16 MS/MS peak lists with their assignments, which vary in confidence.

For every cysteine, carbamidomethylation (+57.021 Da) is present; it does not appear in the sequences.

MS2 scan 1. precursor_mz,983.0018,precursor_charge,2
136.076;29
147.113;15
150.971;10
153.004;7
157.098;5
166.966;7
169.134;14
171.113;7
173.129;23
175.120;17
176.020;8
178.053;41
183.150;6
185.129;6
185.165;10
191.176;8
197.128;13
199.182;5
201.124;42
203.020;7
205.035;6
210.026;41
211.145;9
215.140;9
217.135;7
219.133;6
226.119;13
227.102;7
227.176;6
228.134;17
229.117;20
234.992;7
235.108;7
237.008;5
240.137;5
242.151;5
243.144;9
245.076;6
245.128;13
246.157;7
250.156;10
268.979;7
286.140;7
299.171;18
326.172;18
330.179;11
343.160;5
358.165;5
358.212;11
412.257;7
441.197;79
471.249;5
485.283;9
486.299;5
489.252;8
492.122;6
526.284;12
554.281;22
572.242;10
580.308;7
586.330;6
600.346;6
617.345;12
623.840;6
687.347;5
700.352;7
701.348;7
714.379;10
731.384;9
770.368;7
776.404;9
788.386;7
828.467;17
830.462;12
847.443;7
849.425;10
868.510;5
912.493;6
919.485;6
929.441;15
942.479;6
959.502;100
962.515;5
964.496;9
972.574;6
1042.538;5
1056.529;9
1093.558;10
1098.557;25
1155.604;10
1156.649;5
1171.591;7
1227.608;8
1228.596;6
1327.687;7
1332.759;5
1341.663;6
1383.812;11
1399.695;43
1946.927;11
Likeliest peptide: unknown

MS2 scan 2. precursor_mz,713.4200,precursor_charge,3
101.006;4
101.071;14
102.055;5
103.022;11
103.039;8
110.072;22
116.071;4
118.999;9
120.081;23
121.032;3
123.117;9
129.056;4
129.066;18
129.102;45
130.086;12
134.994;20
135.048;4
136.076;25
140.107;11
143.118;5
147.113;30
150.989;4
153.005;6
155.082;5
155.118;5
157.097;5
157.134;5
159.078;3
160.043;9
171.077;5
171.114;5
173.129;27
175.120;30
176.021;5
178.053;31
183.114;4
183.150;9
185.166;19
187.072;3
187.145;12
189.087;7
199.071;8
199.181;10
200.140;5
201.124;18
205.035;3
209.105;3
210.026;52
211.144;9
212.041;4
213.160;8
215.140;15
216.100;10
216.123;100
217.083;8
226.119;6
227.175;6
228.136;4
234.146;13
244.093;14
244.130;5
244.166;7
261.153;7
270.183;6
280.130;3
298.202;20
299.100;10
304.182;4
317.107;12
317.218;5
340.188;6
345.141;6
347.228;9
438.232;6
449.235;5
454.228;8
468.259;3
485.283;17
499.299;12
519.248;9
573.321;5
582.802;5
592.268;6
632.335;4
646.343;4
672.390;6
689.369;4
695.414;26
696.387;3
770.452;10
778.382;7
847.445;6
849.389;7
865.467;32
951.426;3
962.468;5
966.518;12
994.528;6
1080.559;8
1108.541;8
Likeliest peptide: none found

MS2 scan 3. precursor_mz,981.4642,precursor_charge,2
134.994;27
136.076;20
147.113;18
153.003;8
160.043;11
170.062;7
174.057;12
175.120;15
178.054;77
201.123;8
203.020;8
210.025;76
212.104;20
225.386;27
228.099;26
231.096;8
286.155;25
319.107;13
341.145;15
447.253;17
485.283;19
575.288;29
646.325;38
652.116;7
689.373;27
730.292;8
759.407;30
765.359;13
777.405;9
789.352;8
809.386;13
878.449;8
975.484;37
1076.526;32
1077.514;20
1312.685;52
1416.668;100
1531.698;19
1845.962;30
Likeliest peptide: unidentified

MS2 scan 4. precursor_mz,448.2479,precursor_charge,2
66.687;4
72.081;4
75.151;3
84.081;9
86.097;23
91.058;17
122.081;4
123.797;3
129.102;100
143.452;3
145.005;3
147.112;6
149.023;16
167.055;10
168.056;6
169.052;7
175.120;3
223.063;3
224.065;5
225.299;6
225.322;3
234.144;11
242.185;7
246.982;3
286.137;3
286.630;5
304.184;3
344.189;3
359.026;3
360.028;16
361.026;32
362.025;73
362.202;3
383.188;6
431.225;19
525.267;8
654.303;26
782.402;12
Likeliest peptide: LKEYQSK [fairly confident]
Annotation: 84.081 = imm(K-NH3), 86.097 = imm(L/I), 129.102 = y1-H2O, 147.112 = y1, 234.144 = y2, 242.185 = b2, 344.189 = y3-H2O, 362.202 = y3, 383.188 = y6-NH3++, 525.267 = y4, 654.303 = y5, 782.402 = y6

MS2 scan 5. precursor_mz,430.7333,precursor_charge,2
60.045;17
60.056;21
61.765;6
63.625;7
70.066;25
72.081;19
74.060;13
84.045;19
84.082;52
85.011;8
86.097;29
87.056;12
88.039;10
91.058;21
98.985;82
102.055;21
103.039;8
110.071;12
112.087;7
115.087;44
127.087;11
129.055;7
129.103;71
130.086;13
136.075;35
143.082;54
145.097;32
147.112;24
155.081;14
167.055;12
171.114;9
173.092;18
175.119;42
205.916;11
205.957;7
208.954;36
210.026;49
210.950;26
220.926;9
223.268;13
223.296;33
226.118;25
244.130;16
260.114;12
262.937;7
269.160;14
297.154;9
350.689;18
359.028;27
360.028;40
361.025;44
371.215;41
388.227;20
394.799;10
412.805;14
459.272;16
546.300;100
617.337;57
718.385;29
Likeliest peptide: AATASANVR [fairly confident]
Annotation: 60.045 = imm(S), 72.081 = imm(V), 74.060 = imm(T), 87.056 = imm(N), 112.087 = imm(R-NH3), 115.087 = a2, 143.082 = b2, 175.119 = y1, 226.118 = b3-H2O, 244.130 = b3, 297.154 = b4-H2O, 350.689 = y7-H2O++, 388.227 = y3, 459.272 = y4, 546.300 = y5, 617.337 = y6, 718.385 = y7

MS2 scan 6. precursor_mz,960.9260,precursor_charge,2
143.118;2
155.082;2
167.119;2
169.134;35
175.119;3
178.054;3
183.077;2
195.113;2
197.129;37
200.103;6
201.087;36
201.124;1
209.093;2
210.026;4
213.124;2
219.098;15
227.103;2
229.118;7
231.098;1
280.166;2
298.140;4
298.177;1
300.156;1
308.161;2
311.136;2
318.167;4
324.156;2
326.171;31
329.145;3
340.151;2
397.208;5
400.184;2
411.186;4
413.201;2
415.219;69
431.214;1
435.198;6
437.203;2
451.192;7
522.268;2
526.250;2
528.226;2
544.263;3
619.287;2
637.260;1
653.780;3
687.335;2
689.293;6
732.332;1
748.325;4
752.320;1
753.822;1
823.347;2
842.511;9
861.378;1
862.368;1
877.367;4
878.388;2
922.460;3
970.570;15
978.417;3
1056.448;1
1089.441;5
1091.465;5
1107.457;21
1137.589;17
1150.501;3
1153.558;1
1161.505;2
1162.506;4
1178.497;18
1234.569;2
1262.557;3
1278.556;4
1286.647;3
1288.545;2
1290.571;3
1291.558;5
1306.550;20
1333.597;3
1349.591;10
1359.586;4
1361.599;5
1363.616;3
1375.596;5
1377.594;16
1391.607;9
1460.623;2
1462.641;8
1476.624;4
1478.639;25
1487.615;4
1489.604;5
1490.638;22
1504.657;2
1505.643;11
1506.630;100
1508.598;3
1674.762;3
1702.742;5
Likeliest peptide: LEGDDRVCVEEGENGSR [tentative]
Annotation: 175.119 = y1, 300.156 = b3, 619.287 = y6, 748.325 = y7, 877.367 = y8, 1359.586 = b12

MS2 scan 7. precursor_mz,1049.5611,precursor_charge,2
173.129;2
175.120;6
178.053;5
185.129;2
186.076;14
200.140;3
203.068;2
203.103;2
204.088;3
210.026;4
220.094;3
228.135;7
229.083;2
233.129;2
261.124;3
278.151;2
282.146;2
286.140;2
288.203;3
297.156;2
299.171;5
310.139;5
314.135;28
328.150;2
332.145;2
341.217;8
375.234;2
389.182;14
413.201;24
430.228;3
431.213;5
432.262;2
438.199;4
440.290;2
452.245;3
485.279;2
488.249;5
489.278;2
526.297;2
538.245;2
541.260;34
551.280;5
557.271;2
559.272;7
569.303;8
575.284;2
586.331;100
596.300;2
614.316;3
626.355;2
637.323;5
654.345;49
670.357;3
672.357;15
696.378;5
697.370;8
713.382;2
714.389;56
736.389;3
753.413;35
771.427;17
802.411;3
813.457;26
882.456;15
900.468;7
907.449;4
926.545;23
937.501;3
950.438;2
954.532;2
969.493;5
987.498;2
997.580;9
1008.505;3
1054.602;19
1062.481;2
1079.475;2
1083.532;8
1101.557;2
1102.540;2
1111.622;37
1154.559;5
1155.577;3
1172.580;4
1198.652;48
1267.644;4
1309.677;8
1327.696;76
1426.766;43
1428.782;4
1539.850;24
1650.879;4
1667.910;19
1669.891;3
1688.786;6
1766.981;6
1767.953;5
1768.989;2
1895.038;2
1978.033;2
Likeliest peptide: no confident match

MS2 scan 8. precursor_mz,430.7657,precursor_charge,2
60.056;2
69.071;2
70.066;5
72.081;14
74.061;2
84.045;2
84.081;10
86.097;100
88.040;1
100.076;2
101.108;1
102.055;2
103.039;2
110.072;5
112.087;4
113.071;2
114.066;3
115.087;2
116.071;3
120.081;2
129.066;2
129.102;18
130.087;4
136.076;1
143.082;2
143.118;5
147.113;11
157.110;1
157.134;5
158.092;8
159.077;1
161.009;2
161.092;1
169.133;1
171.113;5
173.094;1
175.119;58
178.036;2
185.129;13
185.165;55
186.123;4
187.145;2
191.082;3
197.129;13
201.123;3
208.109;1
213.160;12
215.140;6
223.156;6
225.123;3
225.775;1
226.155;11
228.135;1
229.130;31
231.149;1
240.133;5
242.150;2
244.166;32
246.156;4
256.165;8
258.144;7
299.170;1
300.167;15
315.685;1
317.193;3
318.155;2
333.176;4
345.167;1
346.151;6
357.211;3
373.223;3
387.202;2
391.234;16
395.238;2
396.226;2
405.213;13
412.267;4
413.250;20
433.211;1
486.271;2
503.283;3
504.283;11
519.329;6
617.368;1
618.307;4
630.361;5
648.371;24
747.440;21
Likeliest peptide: IVEKFPK [fairly confident]
Annotation: 70.066 = imm(P), 72.081 = imm(V), 84.045 = imm(E-H2O), 84.081 = imm(K-NH3), 86.097 = imm(L/I), 101.108 = imm(K), 102.055 = imm(E), 120.081 = imm(F), 129.102 = y1-H2O, 130.087 = y1-NH3, 147.113 = y1, 185.165 = a2, 213.160 = b2, 226.155 = y2-H2O, 240.133 = internal EK-H2O, 244.166 = y2, 258.144 = internal EK, 315.685 = y5-H2O++, 357.211 = internal VEK, 373.223 = y3-H2O, 387.202 = internal EKF-H2O, 391.234 = y3, 405.213 = internal EKF, 504.283 = internal VEKF, 519.329 = y4, 617.368 = b5, 630.361 = y5-H2O, 648.371 = y5, 747.440 = y6

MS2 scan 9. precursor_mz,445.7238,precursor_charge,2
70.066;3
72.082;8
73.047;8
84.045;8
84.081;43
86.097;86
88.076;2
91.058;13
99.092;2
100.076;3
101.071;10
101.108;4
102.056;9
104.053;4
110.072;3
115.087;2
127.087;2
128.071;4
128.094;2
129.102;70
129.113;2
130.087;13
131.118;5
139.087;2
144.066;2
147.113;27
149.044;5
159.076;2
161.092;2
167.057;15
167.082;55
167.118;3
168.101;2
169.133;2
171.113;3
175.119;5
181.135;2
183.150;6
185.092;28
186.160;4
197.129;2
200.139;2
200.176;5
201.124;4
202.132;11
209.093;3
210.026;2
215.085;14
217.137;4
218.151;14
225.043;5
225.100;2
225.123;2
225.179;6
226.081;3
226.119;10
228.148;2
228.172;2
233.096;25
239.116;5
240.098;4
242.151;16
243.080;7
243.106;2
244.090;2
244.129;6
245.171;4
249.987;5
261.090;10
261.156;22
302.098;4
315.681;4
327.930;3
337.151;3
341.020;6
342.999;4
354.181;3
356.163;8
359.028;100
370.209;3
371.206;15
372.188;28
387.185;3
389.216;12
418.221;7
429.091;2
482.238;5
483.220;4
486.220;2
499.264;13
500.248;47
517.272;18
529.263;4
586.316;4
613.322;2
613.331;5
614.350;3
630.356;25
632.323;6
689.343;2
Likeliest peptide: EMLQQNK [fairly confident]
Annotation: 84.045 = imm(E-H2O), 84.081 = imm(K-NH3), 86.097 = imm(L/I), 101.071 = imm(Q), 101.108 = imm(K), 102.056 = a1, 104.053 = imm(M), 129.102 = y1-H2O, 130.087 = y1-NH3, 147.113 = y1, 233.096 = a2, 243.080 = b2-H2O, 244.129 = y2-NH3, 261.090 = b2, 261.156 = y2, 315.681 = y5++, 356.163 = b3-H2O, 370.209 = internal LQQ, 371.206 = y3-H2O, 372.188 = y3-NH3, 389.216 = y3, 499.264 = y4-H2O, 500.248 = y4-NH3, 517.272 = y4, 613.331 = y5-NH3, 630.356 = y5

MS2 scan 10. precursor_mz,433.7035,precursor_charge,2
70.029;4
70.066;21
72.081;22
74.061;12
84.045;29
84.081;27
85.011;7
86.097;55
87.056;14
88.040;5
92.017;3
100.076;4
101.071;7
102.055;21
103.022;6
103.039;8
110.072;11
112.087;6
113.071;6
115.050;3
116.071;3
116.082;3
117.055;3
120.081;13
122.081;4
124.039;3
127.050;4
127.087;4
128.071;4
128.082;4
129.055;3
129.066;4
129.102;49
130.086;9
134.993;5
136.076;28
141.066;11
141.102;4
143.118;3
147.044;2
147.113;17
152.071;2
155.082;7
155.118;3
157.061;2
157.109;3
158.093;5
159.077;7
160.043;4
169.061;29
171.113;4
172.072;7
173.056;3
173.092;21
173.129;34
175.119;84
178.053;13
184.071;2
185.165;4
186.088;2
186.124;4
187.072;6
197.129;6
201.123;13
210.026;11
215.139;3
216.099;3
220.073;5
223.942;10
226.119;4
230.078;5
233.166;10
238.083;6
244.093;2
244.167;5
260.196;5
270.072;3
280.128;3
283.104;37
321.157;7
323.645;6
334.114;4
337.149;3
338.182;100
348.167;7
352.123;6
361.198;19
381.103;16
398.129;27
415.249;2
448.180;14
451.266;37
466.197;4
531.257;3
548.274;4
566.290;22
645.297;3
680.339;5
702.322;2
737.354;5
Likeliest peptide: EGNDLYR [fairly confident]
Annotation: 84.045 = imm(E-H2O), 86.097 = imm(L/I), 87.056 = imm(N), 88.040 = imm(D), 102.055 = a1, 112.087 = imm(R-NH3), 136.076 = imm(Y), 157.109 = y1-H2O, 158.093 = y1-NH3, 159.077 = a2, 169.061 = b2-H2O, 172.072 = internal GN, 175.119 = y1, 187.072 = b2, 230.078 = internal ND, 283.104 = b3-H2O, 321.157 = y2-NH3, 338.182 = y2, 398.129 = b4-H2O, 451.266 = y3, 566.290 = y4, 680.339 = y5, 737.354 = y6

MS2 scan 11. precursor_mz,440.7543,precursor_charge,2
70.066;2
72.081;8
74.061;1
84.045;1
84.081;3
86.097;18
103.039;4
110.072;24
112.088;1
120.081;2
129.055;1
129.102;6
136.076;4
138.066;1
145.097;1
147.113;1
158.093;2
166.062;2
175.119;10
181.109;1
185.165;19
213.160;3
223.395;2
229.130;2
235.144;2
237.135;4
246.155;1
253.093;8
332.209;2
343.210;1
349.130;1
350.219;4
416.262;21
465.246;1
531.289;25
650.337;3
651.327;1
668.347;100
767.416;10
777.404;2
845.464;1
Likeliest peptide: unassigned

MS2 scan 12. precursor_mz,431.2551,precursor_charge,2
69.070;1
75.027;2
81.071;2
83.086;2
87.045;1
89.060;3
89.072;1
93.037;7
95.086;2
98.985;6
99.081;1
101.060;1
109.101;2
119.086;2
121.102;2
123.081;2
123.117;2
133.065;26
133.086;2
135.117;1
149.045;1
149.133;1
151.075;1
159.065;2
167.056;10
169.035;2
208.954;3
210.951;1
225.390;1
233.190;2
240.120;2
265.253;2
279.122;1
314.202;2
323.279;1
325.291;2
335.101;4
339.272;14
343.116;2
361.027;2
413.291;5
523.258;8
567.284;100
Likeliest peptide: not identified

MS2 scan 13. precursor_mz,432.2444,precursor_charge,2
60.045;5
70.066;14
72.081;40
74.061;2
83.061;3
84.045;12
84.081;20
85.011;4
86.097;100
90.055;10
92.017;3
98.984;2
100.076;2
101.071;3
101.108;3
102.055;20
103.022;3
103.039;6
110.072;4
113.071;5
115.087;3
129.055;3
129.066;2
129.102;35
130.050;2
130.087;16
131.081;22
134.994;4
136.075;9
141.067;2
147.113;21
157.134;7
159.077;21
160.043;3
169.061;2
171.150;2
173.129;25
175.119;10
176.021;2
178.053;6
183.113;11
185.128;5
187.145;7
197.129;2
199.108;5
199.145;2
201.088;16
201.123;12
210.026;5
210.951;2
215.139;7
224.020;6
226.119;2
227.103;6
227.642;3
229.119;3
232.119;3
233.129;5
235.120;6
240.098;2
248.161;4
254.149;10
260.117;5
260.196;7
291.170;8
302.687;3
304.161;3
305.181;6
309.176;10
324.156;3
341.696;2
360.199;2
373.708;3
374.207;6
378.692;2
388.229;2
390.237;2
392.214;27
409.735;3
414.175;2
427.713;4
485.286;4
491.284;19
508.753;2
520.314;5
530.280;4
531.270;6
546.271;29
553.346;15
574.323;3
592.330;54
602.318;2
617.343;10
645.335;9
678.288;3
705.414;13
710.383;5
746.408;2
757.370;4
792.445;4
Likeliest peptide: ASITVSGTK [confident]
Annotation: 60.045 = imm(S), 72.081 = imm(V), 74.061 = imm(T), 84.081 = imm(K-NH3), 86.097 = imm(L/I), 101.108 = imm(K), 129.102 = y1-H2O, 130.087 = y1-NH3, 131.081 = a2, 141.067 = b2-H2O, 147.113 = y1, 159.077 = b2, 173.129 = internal SI-CO, 183.113 = internal SI-H2O, 187.145 = internal IT-CO, 197.129 = internal IT-H2O, 201.123 = internal SI, 215.139 = internal IT, 248.161 = y2, 254.149 = b3-H2O, 305.181 = y3, 374.207 = y4-H2O, 392.214 = y4, 491.284 = y5, 574.323 = y6-H2O, 592.330 = y6, 705.414 = y7, 792.445 = y8

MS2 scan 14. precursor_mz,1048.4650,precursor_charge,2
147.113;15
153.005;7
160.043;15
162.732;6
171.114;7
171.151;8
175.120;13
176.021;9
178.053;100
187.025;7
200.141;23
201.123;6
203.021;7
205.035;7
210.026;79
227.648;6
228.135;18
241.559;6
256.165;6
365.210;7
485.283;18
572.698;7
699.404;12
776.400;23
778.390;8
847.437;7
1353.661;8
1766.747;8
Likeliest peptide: unknown

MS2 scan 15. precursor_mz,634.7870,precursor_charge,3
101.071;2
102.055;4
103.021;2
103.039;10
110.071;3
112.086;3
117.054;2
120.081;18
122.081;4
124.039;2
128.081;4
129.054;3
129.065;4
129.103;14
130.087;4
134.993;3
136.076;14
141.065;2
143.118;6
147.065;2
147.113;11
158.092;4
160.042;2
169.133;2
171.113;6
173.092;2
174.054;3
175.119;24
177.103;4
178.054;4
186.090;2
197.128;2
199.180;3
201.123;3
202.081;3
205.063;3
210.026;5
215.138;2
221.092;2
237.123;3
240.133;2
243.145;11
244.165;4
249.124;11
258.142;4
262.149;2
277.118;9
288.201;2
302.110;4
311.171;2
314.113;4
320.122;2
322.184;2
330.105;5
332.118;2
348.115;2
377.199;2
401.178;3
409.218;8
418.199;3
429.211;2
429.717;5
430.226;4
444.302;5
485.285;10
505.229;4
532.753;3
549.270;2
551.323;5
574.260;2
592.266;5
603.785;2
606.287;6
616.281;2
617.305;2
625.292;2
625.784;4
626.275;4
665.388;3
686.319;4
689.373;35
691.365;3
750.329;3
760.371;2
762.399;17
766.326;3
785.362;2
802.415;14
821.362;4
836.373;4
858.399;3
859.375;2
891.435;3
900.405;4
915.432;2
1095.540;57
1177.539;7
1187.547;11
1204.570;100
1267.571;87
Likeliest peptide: unidentified

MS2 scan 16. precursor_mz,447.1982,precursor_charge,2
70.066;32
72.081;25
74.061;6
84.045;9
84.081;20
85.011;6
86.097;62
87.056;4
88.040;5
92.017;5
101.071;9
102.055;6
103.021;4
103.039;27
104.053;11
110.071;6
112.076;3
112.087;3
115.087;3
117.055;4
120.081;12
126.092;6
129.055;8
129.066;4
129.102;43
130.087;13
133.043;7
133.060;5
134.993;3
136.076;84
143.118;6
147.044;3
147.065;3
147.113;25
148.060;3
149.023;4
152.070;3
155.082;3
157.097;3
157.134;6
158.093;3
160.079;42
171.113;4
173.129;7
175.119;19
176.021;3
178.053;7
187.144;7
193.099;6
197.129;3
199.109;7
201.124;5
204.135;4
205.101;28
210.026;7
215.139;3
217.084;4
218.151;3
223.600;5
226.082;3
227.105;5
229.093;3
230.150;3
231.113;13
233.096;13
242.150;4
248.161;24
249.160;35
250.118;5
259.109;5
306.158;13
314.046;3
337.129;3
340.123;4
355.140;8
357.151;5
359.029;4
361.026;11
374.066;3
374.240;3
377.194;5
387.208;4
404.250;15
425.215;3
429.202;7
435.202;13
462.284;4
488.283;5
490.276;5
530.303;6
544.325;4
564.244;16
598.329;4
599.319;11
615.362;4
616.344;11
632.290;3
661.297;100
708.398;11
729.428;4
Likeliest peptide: MTPEEMR [leaning]
Annotation: 70.066 = imm(P), 74.061 = imm(T), 84.045 = imm(E-H2O), 102.055 = imm(E), 104.053 = imm(M), 112.087 = imm(R-NH3), 158.093 = y1-NH3, 175.119 = y1, 205.101 = a2, 233.096 = b2, 306.158 = y2, 435.202 = y3, 564.244 = y4, 661.297 = y5

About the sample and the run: The study covers Chlamydomonas reinhardtii and Saccharomyces cerevisiae. Protein cleavage by trypsin. The instrument in this experiment was Q Exactive HF. Note that fragments of known charge are reported as if singly charged.